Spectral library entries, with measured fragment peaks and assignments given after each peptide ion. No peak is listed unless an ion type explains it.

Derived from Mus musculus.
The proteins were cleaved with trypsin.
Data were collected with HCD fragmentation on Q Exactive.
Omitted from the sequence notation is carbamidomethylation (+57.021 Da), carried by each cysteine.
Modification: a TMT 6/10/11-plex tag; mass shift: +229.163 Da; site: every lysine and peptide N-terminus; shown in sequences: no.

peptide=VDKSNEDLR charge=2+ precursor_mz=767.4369
* 112.087 2 "imm R-NH3"
* 157.109 2 "y1-H2O"
* 158.093 5 "y1-NH3"
* 175.119 28 "y1"
* 230.170 26 "tag ion"
* 271.177 9 "y2-NH3"
* 288.203 100 "y2"
* 301.244 3 "a1"
* 329.239 4 "b1"
* 403.230 4 "y3"
* 444.266 13 "b2"
* 545.808 7 "y7^2"
* 615.328 3 "b7-NH3^2"
* 623.838 12 "b7^2"
* 758.429 2 "prec-H2O^2"
* 758.928 3 "prec-NH3^2"
* 1002.603 2 "b5"
* 1090.603 3 "y7"
* 1131.643 3 "b6"
* 1246.670 18 "b7"
Certainty: near certain